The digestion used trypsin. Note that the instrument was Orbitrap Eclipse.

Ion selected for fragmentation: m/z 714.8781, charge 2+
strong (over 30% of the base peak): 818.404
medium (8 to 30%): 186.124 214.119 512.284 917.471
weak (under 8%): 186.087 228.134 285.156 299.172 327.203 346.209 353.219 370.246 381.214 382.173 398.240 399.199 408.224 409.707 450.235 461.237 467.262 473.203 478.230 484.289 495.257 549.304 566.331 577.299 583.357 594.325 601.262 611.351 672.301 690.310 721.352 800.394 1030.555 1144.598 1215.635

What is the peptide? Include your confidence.
1. NVANLVPPYDQAK 99%

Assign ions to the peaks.
y(3) (346.209), y(4) (461.237), y(6) (721.352), y(7) (818.404), y(7)++ (409.707), y(8) (917.471), y(9) (1030.555), y(10) (1144.598), y(11) (1215.635), b(2) (214.119), b(3) (285.156), b(4) (399.199), b(5) (512.284), b(6) (611.351), y(7)-H2O (800.394), y(8)-H2O++ (450.235), b(4)-NH3 (382.173), b(5)-NH3 (495.257), b(6)-NH3 (594.325), a(2) (186.124), a(5) (484.289), a(6) (583.357), internal AN (186.087), internal NL (228.134), internal ANL (299.172), internal NLV (327.203), internal VANL (398.240), internal PPYD (473.203), internal PPYDQ (601.262), internal PPYDQA (672.301)